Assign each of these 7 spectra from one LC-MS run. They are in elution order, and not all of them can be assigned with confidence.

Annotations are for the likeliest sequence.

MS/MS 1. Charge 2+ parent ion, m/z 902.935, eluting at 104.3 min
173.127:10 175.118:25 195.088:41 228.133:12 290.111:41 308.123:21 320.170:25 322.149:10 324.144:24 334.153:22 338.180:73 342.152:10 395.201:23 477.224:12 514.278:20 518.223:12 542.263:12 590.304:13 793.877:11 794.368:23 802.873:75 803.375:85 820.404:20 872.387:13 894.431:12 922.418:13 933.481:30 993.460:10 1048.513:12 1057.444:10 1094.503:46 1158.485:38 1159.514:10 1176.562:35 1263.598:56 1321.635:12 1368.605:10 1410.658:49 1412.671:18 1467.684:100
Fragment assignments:
a2	173.127
y1	175.118
HG internal	195.088
b3-H2O	320.170
b3	338.180
HGF internal	342.152
b4	395.201
y3	477.224
a5	514.278
TEIC(+71.04) internal	518.223
b5	542.263
y4	590.304
y14-H2O^2	793.877
y14-NH3^2	794.368
y14^2	802.873
y6-NH3	803.375
y6	820.404
b9	872.387
p-NH3^2	894.431
y7	933.481
y8	1048.513
y10	1176.562
y11	1263.598
y12	1410.658
y13	1467.684
Best match: TVHGFSGADLTEIC(+71.04)QR, 0.75

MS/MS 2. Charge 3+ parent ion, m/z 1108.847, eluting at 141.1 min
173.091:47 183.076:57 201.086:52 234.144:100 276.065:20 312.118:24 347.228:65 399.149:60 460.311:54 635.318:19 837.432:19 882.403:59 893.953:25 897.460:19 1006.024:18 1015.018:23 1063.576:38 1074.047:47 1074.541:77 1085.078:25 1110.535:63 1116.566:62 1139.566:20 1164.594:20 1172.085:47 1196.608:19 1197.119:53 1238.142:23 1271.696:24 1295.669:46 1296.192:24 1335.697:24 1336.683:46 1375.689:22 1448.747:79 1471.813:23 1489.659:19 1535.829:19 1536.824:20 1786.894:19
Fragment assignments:
a2	173.091
b2-H2O	183.076
b2	201.086
y2	234.144
b3-H2O	312.118
y3	347.228
y4	460.311
Best match: EAEGC(+57.02)DC(+57.02)LQGFQLC(+57.02)HSLGGGTGAGMGTLLISK, 0.60

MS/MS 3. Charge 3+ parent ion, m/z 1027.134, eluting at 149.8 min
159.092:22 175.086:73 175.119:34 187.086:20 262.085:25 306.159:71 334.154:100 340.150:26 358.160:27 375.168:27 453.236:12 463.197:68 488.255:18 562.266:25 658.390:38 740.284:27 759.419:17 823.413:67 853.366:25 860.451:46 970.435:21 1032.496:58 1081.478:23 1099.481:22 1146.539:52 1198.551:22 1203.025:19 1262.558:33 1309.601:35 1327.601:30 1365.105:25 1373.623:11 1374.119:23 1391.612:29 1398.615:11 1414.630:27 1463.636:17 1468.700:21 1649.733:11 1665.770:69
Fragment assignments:
W immonium	159.092
y1	175.119
a2	306.159
b2	334.154
b3	463.197
b4	562.266
y5	658.390
y7	860.451
y9	1032.496
y10	1146.539
y22^2	1203.025
y11	1309.601
y25-NH3^2	1365.105
y25^2	1373.623
y25^2 isotope	1374.119
Best match: FWEVISDEHGIDP(+15.99)TGAYNGDSDLQLER, 0.20 or FWEVISDEH(+15.99)GIDPTGAYNGDSDLQLER, 0.15

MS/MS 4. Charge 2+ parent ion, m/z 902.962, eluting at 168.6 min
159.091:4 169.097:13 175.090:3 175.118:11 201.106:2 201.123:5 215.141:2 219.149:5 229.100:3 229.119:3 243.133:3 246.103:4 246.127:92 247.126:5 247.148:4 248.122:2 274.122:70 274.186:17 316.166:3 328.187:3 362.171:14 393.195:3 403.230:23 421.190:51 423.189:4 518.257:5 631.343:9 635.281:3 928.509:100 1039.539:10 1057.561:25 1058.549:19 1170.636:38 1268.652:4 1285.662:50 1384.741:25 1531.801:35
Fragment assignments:
y1	175.118
TV internal	201.123
LE-CO internal	215.141
DL internal	229.119
LE internal	243.133
a2	246.127
b2	274.122
y2	274.186
VDL internal	328.187
FVD internal	362.171
a3	393.195
y3	403.230
b3	421.190
y4	518.257
y5	631.343
b5	635.281
y8	928.509
y9-H2O	1039.539
y9	1057.561
y10	1170.636
y11	1285.662
y12	1384.741
y13	1531.801
Best match: C(+71.04)VFVDLEPTVIDEVR, 0.75

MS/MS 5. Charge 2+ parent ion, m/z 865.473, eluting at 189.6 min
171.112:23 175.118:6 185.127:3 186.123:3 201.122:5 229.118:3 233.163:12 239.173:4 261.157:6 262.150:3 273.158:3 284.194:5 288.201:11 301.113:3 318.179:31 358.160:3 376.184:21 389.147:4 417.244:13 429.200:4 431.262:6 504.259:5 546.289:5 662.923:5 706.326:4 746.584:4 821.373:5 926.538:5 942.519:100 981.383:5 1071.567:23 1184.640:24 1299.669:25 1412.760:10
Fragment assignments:
b2	171.112
y1	175.118
TV internal	201.122
LD internal	229.118
FL-CO internal	233.163
FL internal	261.157
b3	318.179
DLE internal	358.160
FLD internal	376.184
y3	417.244
b4	431.262
b5	546.289
y8	942.519
y9	1071.567
y10	1184.640
y11	1299.669
y12	1412.760
Best match: AVFLDLEPTVIDE(+14.02)VR, 0.80

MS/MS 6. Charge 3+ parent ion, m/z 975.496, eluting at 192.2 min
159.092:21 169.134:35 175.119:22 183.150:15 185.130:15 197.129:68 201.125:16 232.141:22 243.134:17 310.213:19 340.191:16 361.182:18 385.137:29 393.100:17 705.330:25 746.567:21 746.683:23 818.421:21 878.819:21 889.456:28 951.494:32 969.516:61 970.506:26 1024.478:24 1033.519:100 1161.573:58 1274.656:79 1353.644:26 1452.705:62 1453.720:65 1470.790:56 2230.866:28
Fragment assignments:
VP-CO internal	169.134
y1	175.119
AL internal	185.130
VP internal	197.129
LS internal	201.125
y2	232.141
b2	243.134
PVL internal	310.213
y3	361.182
PGDD internal	385.137
y6	705.330
y7	818.421
y8	889.456
b8-H2O	951.494
b8	969.516
y10	1033.519
y11	1161.573
y12	1274.656
b12	1353.644
b13	1452.705
y14-NH3	1453.720
y14	1470.790
Best match: ELLSLHEFPGDDVPVLQGSALC(+57.02)ALEGR with an M+2 precursor, 0.99
Intensity explained: 81%; Bond coverage: 13 of 26; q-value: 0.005; Residues whose order the peaks leave open: E1-L2, L3-F8, P9-D12, P14-V15, G18-S19, C22-L24

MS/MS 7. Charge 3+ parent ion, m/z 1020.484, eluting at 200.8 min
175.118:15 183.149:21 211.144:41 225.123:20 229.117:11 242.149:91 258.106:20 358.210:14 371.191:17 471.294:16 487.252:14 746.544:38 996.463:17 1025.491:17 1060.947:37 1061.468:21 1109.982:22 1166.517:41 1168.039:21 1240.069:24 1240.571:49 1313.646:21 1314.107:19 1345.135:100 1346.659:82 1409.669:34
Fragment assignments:
y1	175.118
PI-CO internal	183.149
PI internal	211.144
b2-NH3	225.123
b2	242.149
QE internal	258.106
PIF internal	358.210
b3	371.191
PIFL internal	471.294
EPIF internal	487.252
y9	1025.491
y19^2	1109.982
y20^2	1166.517
y21^2	1240.069
y21^2 isotope	1240.571
y23^2	1345.135
y24^2	1409.669
Best match: LQEPIFLVEIQC(+57.02)PENAMGGVYSC(+57.02)LNR plus a sodium ion in place of a proton (+21.982 Da), site not determined, 0.40

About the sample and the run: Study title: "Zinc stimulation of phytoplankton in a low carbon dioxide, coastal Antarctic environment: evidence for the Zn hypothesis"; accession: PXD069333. Shipboard incubation experiments with natural coastal Antarctic phytoplankton communities tested whether zinc, iron and vitamin B12 limit growth. Seawater was amended with iron, zinc, B12, combinations, or the iron chelator desferrioxamine B, and the biomass was analysed by metaproteomics to detect zinc and iron stress proteins. Experimental condition: organism: marine phytoplankton community (marine metagenome); material: seawater particulate biomass on GFF filter; setting: coastal Antarctic surface ocean, shipboard incubation. Peptides were generated by digestion with trypsin. The spectra were recorded on Orbitrap Fusion.